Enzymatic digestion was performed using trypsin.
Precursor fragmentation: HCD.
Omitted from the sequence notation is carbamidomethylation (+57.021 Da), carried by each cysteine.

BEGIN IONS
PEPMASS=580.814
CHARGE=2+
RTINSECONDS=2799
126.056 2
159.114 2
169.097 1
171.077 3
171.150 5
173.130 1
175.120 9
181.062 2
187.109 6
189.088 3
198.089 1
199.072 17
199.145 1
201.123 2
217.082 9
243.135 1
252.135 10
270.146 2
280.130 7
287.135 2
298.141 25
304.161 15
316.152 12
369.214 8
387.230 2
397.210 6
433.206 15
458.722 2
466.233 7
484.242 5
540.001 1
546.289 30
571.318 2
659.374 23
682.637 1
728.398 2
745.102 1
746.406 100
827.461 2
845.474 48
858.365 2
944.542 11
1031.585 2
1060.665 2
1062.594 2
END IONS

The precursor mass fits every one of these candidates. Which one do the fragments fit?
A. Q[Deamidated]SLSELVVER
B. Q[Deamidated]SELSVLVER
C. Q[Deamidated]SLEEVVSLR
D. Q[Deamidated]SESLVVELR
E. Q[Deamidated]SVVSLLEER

Answer: E

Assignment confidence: 99%
Ion assignments: SV-CO internal 159.114 | SV-H2O internal 169.097 | VV-CO internal 171.150 | SL-CO internal 173.130 | y1 175.120 | SV internal 187.109 | a2 189.088 | b2-H2O 199.072 | VV internal 199.145 | SL internal 201.123 | b2 217.082 | LE internal 243.135 | y2-NH3 287.135 | b3-H2O 298.141 | y2 304.161 | b3 316.152 | b4-H2O 397.210 | y3 433.206 | b5-H2O 484.242 | y4 546.289 | y5 659.374 | y6-H2O 728.398 | y6 746.406 | y7-H2O 827.461 | y7 845.474 | y8 944.542 | y9 1031.585